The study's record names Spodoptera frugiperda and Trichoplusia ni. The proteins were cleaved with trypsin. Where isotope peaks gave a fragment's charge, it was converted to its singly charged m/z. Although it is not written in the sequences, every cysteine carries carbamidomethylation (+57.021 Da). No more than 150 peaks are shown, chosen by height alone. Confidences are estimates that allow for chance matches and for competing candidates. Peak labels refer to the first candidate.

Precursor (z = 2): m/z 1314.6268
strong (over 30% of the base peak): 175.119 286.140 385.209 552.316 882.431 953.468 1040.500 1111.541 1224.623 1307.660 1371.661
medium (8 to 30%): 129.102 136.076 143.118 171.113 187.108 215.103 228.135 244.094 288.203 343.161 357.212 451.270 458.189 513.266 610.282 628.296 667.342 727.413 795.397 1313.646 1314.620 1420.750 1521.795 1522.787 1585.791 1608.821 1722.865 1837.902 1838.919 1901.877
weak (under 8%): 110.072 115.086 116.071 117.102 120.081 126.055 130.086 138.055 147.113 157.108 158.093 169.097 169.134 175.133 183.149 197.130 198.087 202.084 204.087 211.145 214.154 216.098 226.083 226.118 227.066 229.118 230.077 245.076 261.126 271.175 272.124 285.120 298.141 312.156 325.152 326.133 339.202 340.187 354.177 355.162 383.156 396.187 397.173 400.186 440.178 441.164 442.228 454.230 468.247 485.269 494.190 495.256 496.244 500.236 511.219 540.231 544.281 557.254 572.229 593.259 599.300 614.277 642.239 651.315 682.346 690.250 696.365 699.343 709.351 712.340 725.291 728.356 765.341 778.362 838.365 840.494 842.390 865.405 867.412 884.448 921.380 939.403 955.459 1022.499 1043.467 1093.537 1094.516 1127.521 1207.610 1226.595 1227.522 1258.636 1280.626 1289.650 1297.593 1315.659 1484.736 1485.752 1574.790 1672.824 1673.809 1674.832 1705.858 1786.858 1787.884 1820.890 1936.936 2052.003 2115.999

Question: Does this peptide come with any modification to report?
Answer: Yes. Present: oxidation on M13.

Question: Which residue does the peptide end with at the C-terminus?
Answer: It is arginine (R).

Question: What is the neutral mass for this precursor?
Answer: Result 2627.239 Da; calc: (m/z − 1.00728) × 2.

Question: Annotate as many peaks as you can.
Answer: 136.076 imm Y, 143.118 a2, 157.108 y1-H2O, 158.093 y1-NH3, 171.113 b2, 175.119 y1, 187.108 internal-DV-CO, 198.087 internal-SQ-H2O, 202.084 internal-NS, 215.103 internal-DV, 216.098 internal-SQ, 228.135 internal-VQ, 229.118 internal-LD, 230.077 internal-DN, 244.094 internal-QD, 261.126 internal-IM[Oxidation], 271.175 y2-NH3, 286.140 b3, 288.203 y2, 343.161 internal-DVQ, 357.212 a4, 385.209 b4, 442.228 internal-VQDV, 451.270 y3, 458.189 internal-DVQD, 485.269 a5, 495.256 b5-H2O, 496.244 b5-NH3, 513.266 b5, 552.316 y4, 610.282 b6-H2O, 628.296 b6, 667.342 y5, 709.351 b7-H2O, 795.397 y6, 842.390 b8, 865.405 y7-NH3, 882.431 y7, 939.403 b9-NH3, 953.468 y8, 1022.499 y9-H2O, 1040.500 y9, 1043.467 b10, 1093.537 y10-H2O, 1094.516 y10-NH3, 1111.541 y10, 1224.623 y11, 1307.660 y12-CH4SO, 1314.620 parent 2+, 1371.661 y12, 1420.750 y13-CH4SO, 1484.736 y13, 1485.752 y13 M+1, 1521.795 y14-CH4SO, 1522.787 y14-CH4SO M+1, 1585.791 y14, 1608.821 y15-CH4SO, 1672.824 y15, 1722.865 y16-CH4SO, 1786.858 y16, 1837.902 y17-CH4SO, 1838.919 y17-CH4SO M+1, 1901.877 y17, 2052.003 y19-CH4SO, 2115.999 y19

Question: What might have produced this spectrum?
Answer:
1. GLDVQDVDNSTIM[Oxidation]LASASQDTYIR (0.99)

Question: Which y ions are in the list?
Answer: y1, y2, y3, y4, y5, y6, y7, y8, y9, y10, y11, y12, y13, y14, y15, y16, y17 and y19.

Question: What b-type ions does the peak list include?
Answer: b2, b3, b4, b5, b6, b8 and b10.

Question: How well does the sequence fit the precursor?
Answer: Referenced to the computed m/z of 1314.6265, the error is +0.2 ppm.

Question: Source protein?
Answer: Elongator complex protein 2 (SFRICE_017755, A0A2H1WPH4, Spodoptera frugiperda), residues 206 to 229 (not unique: other genes encoding it, 1).